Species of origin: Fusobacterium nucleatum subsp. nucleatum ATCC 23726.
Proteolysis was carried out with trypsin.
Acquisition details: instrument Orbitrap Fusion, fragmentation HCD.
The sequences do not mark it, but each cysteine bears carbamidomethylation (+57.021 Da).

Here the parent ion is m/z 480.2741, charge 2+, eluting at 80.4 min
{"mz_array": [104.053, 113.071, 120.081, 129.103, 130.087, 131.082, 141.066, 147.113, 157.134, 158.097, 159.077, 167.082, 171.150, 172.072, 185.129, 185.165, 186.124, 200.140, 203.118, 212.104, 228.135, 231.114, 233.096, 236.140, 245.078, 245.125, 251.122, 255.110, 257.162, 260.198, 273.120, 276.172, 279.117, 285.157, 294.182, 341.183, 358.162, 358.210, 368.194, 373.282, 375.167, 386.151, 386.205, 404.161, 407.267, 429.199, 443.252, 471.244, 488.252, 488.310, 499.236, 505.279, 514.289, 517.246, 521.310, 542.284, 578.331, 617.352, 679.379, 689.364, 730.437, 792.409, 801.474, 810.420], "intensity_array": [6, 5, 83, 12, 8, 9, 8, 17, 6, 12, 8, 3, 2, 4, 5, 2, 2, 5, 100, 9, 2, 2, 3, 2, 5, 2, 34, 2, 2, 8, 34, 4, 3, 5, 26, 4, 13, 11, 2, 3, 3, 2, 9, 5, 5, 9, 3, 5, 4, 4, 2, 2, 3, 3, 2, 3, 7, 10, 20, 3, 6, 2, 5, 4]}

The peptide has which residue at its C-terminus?
Lysine, K.

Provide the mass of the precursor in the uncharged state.
Taking the proton mass 1.00728 off the m/z and then multiplying by 2 gives 958.534 Da.

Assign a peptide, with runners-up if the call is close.
GTALEDIIK (confidence 99%)

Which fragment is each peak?
147.113,y1 +K
260.198,y2 +I
373.282,y3 +I
488.310,y4 +D
617.352,y5 +E
730.437,y6 +L
801.474,y7 +A
159.077,b2 +GT
129.103,y1-H2O
130.087,y1-NH3
443.252,y8-NH3++
141.066,b2-H2O
212.104,b3-H2O
131.082,a2
Likely interfering peptide: FMTGNIFK (2+, m/z 479.25): b2 279.117, y2 294.182, y3 407.267, y4 521.310, y5 578.331, y6 679.379, y7 810.420